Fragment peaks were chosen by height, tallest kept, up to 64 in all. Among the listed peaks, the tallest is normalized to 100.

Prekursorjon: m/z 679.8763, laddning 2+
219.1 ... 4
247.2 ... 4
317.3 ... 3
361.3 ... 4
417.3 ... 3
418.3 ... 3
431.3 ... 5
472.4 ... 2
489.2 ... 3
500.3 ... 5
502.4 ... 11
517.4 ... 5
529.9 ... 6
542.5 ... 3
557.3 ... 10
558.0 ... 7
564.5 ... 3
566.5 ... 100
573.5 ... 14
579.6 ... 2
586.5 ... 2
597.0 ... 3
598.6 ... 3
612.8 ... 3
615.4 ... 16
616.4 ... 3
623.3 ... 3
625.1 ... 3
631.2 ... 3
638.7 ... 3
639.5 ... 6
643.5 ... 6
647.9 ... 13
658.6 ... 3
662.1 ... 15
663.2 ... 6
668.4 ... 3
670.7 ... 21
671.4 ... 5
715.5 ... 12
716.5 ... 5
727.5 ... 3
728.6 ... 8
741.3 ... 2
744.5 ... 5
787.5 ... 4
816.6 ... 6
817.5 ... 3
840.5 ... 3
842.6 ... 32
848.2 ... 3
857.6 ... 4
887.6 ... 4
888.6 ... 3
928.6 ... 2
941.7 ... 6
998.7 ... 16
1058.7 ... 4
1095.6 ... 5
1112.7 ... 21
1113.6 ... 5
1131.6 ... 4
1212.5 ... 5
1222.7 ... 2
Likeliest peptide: M[Oxidation]VNGVNILANAVK, 0.99
Modified residues: oxidation on M1 | Theoretical neutral mass: 1357.7388 Da | Explained intensity: 41% | Cleavages seen: 10 of 12 | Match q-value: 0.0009
Fragment annotation:
219.1 ... 4 a2
247.2 ... 4 b2
317.3 ... 3 y3
361.3 ... 4 b3
417.3 ... 3 n/a
418.3 ... 3 b4
431.3 ... 5 y4
472.4 ... 2 n/a
489.2 ... 3 a5
500.3 ... 5 b5-NH3
502.4 ... 11 y5
517.4 ... 5 b5
529.9 ... 6 n/a
542.5 ... 3 n/a
557.3 ... 10 y11++
558.0 ... 7 n/a
564.5 ... 3 n/a
566.5 ... 100 n/a
573.5 ... 14 n/a
579.6 ... 2 n/a
586.5 ... 2 n/a
597.0 ... 3 n/a
598.6 ... 3 n/a
612.8 ... 3 n/a
615.4 ... 16 y6
616.4 ... 3 y6 isotope
623.3 ... 3 n/a
625.1 ... 3 n/a
631.2 ... 3 n/a
638.7 ... 3 n/a
639.5 ... 6 n/a
643.5 ... 6 n/a
647.9 ... 13 n/a
658.6 ... 3 n/a
662.1 ... 15 n/a
663.2 ... 6 n/a
668.4 ... 3 n/a
670.7 ... 21 p-H2O++
671.4 ... 5 n/a
715.5 ... 12 n/a
716.5 ... 5 n/a
727.5 ... 3 b7-NH3
728.6 ... 8 y7
741.3 ... 2 n/a
744.5 ... 5 b7
787.5 ... 4 n/a
816.6 ... 6 n/a
817.5 ... 3 n/a
840.5 ... 3 b8-NH3
842.6 ... 32 y8
848.2 ... 3 n/a
857.6 ... 4 b8
887.6 ... 4 n/a
888.6 ... 3 n/a
928.6 ... 2 b9
941.7 ... 6 y9
998.7 ... 16 y10
1058.7 ... 4 n/a
1095.6 ... 5 n/a
1112.7 ... 21 y11
1113.6 ... 5 b11
1131.6 ... 4 n/a
1212.5 ... 5 n/a
1222.7 ... 2 n/a

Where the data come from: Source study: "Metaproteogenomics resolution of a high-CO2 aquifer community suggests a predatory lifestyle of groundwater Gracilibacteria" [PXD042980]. Metaproteogenomics of a high-CO2 cold-water geyser groundwater community enriched in Gracilibacteria, sampled over a 12-day time series. Groundwater was sequentially filtered onto 0.2-µm and 0.1-µm filters; metaproteomes were measured for a time series of 0.2-µm filters, pooled size fractions and a bulk 0.1-µm filter to infer Gracilibacteria lifestyle from expressed proteins. Sample conditions: organism: groundwater microbial community; material: filtered groundwater biomass; setting: high-CO2 cold-water geyser groundwater; extract: SDS protein extract, in-gel tryptic digest. Protease: trypsin. MS2 spectra: CID, acquired on LTQ Orbitrap Elite. Fragment tolerance: 0.5 m/z.